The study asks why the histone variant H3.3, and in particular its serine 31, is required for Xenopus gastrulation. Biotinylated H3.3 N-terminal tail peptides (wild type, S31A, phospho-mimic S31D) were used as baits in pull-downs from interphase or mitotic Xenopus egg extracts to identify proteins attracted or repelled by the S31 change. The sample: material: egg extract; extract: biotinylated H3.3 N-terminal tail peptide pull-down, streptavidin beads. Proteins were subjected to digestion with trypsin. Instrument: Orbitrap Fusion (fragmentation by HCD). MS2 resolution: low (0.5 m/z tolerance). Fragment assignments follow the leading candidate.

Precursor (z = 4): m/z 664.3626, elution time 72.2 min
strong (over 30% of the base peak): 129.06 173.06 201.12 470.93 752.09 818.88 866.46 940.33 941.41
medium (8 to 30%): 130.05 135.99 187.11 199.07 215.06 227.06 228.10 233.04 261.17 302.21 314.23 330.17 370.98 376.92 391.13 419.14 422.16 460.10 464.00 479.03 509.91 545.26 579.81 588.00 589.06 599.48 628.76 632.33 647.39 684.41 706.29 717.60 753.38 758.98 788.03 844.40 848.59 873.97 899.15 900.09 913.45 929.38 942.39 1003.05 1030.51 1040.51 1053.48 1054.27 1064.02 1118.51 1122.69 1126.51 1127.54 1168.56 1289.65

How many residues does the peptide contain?
Residue count: 25.

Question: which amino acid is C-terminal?
R, that is, arginine.

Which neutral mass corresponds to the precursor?
With 1.00728 as the proton mass, (m/z − 1.00728) × 4 = 2653.421 Da.

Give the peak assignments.
y8	940.33
y8^2	470.93
y9 +I	1053.48
y12^2 +SLI	684.41
y21^3	752.09
y23^3 +EA	818.88
b2 +SL	201.12
b3 +E	330.17
a2	173.06
a3	302.21

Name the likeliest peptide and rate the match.
SLEAARGNGTSMISLIIPPKDQISR (confident, 99%)